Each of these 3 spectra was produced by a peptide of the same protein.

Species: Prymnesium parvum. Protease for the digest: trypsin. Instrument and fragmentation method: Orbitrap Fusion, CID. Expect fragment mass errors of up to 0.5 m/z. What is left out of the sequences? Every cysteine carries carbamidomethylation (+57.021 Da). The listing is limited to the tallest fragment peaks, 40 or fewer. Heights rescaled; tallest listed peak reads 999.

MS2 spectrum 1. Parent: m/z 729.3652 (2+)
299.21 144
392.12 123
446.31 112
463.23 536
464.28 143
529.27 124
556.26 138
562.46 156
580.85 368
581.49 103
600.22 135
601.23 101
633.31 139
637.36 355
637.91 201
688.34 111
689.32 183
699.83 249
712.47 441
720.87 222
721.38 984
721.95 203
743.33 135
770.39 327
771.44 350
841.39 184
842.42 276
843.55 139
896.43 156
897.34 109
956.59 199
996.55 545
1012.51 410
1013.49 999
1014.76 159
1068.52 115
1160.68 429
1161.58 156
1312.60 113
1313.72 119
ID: ANLFGNAHAVAGGMK (0.98)
Interpreted peaks: 392.12 y4, 463.23 y5, 633.31 y7, 770.39 y8, 841.39 y9, 1012.51 y11, 299.21 b3, 446.31 b4, 688.34 b7, 896.43 b9, 600.22 b6-NH3, 562.46 b12++ or y6, 464.28 y5 iso1, 897.34 b9 iso1

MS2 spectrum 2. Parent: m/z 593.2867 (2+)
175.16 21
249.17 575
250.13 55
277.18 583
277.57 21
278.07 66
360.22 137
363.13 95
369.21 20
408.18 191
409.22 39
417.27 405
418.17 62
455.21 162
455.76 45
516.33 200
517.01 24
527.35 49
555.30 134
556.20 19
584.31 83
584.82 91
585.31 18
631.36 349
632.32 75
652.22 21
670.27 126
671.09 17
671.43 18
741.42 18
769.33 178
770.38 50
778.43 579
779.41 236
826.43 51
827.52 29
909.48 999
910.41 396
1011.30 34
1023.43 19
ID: YLMFDVGGQR (0.99)
Interpreted peaks: 175.16 y1, 360.22 y3, 417.27 y4, 516.33 y5, 631.36 y6, 778.43 y7, 909.48 y8, 455.21 y8++, 277.18 b2, 408.18 b3, 555.30 b4, 670.27 b5, 769.33 b6, 826.43 b7, 652.22 b5-H2O, 249.17 a2, 527.35 a4, 584.31 p-H2O++, 409.22 b3 iso1, 418.17 y4 iso1, 556.20 b4 iso1, 632.32 y6 iso1, 671.09 b5 iso1, 770.38 b6 iso1, 779.41 y7 iso1, 827.52 b7 iso1, 910.41 y8 iso1

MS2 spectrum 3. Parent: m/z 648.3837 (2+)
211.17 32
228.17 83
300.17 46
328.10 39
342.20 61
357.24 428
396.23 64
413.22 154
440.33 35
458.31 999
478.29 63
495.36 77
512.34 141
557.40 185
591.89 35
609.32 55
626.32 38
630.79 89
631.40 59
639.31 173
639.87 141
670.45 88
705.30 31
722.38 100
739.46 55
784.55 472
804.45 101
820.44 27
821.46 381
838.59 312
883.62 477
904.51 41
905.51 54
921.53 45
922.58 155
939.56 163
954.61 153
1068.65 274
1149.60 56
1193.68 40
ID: LNNAVNLVTPLK (0.99)
Interpreted peaks: 357.24 y3, 458.31 y4, 557.40 y5, 670.45 y6, 784.55 y7, 883.62 y8, 954.61 y9, 478.29 y9++, 1068.65 y10, 591.89 y11++, 228.17 b2, 342.20 b3, 413.22 b4, 512.34 b5, 626.32 b6, 739.46 b7, 838.59 b8, 939.56 b9, 1149.60 b11, 440.33 y4-H2O, 211.17 b2-NH3, 396.23 b4-NH3, 495.36 b5-NH3, 609.32 b6-NH3, 722.38 b7-NH3, 820.44 b8-H2O, 821.46 b8-NH3, 921.53 b9-H2O, 922.58 b9-NH3, 639.31 p-H2O++

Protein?
Uncharacterized protein (AB1Y20_019981, A0AB34JTT7).

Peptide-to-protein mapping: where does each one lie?
ANLFGNAHAVAGGMK (76-90), YLMFDVGGQR (196-205), LNNAVNLVTPLK (781-792).

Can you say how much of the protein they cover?
4% (37 of 876 residues).